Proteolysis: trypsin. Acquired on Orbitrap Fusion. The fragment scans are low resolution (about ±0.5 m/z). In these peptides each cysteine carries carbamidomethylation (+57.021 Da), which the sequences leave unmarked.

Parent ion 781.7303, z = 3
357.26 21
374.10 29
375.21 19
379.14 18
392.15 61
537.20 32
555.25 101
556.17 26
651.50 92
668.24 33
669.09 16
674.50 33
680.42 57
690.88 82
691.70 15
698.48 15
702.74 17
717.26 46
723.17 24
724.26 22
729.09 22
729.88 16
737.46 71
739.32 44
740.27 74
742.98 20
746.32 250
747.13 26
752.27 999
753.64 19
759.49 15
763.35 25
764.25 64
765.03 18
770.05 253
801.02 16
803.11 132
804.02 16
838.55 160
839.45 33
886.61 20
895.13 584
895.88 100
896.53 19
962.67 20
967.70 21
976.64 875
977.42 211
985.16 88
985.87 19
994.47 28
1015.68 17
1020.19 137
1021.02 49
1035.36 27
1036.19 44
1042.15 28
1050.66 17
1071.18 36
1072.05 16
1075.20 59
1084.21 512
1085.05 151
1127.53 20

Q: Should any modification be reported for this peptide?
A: None.

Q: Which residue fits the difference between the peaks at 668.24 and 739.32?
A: The spacing comes out at 71.08. That corresponds to alanine (A), residue mass 71.04.

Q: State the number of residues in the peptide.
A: Peptide length = 21 residues.

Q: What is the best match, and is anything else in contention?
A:
* DKLPEDVTLDHLDIALYSQSA, confident

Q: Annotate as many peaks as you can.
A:
  357.26 b3
  374.10 y4-H2O
  392.15 y4
  537.20 y5-H2O
  555.25 y5
  556.17 y5 iso1
  651.50 b17^3
  668.24 y6
  669.09 y6 iso1
  739.32 y7
  746.32 b13^2
  752.27 b20^3
  803.11 b14^2
  838.55 b15^2
  895.13 b16^2
  976.64 b17^2
  985.16 y18-H2O^2
  1020.19 b18^2
  1084.21 b19^2

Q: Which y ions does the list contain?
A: y4, y5, y6 and y7.

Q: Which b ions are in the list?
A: b3, b13, b14, b15, b16, b17, b18, b19 and b20.

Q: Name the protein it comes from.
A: Fur family transcriptional regulator (B2M23_10235, A0A0U3G785), residues 119 to 139.